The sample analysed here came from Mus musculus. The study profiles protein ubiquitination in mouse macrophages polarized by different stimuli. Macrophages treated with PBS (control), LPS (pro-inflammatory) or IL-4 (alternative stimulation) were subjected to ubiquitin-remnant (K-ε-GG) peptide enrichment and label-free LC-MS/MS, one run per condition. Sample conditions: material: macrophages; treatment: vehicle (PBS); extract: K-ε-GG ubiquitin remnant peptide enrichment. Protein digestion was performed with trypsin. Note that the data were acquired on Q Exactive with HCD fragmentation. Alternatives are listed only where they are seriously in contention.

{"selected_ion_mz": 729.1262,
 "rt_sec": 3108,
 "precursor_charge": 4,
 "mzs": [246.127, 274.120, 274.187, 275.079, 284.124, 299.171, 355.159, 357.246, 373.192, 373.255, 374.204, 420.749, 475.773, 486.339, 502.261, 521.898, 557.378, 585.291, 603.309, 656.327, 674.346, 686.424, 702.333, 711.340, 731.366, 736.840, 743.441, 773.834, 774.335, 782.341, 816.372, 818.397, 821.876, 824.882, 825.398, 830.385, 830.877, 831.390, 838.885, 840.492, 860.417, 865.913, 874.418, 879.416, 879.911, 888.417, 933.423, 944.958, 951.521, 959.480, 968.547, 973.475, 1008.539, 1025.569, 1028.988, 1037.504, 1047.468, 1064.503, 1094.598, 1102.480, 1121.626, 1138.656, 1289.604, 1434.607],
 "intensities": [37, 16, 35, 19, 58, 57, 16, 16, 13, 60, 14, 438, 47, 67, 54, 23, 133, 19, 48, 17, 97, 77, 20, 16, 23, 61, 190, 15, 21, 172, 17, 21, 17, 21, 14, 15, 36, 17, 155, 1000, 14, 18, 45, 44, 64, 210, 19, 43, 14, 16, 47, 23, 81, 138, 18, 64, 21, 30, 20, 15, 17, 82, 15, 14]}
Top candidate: KSSAQTAGSDNK(gg)NC(cam)LVLGQPGEALVVR
How sure: almost certain, 99%
PTMs: a diglycine remnant of ubiquitin on K12 and carbamidomethylation on C14 | Theoretical neutral mass: 2912.4774 Da | Precursor error: -0.6 ppm | From protein: Thymidine kinase, cytosolic (Tk1, P04184) | Organism: Mus musculus
Fragment ions:
840.492	y8
420.749	y8 2+
888.417	b16 2+
743.441	y7
782.341	b14 2+
838.885	b15 2+
1025.569	y10
557.378	y5
674.346	b7
1138.656	y11
1008.539	y10-NH3
686.424	y6
486.339	y4
879.911	b16-NH3 2+
1037.504	b19 2+
373.255	y3
284.124	int(PGE)
299.171	int(LGQ)
502.261	b5
603.309	b6
475.773	y9-H2O 2+
968.547	y9
879.416	b16-H2O 2+
944.958	b17 2+
246.127	int(C(cam)L-CO)
274.187	y2
521.898	b14 3+
973.475	b18 2+
731.366	b8
818.397	b9
1047.468	b11
774.335	b14-NH3 2+ M+1
702.333	b13 2+
933.423	b10
585.291	b6-H2O
275.079	int(NC(cam))
1028.988	b19-NH3 2+
656.327	b7-H2O
1121.626	y11-NH3
355.159	int(PGEA)
274.120	int(C(cam)L)
1289.604	b12
773.834	b14-NH3 2+
374.204	b4
951.521	y9-NH3
373.192	int(C(cam)LV)